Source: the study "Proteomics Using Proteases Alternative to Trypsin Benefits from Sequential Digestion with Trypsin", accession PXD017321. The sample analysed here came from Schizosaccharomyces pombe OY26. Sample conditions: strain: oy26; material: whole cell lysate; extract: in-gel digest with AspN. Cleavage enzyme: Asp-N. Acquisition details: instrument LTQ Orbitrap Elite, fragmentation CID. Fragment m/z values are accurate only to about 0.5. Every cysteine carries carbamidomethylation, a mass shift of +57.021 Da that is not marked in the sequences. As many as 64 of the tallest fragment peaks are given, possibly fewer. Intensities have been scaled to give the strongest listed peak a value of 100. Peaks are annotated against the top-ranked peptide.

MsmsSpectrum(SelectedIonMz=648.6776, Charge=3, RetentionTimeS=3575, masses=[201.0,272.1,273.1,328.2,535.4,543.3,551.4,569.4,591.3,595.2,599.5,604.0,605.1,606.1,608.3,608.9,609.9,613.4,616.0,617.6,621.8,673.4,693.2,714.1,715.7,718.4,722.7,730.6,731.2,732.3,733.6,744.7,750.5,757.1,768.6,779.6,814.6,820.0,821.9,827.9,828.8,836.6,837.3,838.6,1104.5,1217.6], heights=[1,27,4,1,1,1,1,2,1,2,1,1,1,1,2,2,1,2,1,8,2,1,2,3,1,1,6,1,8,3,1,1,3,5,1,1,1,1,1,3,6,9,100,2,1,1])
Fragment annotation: 272.1 is y2; 613.4 is y5; 714.1 is y6; 731.2 is b13(2+); 750.5 is b7-18; 827.9 is b15-18(2+); 837.3 is b15(2+)
Proposed peptide: DIVKIAKQNGYTEPDPR
Assignment confidence: 0.99
Calculated monoisotopic mass: 1943.0112 Da | Mass error: -0.1 ppm | Matched intensity: 64% | Protein: Homoserine dehydrogenase (hom6, O94671) | Location: 204-220 | Organism: Schizosaccharomyces pombe | Precursor neutral mass: 1943.011 Da | Stretches of unproven order: D1-Y11, P14-D15, P16-R17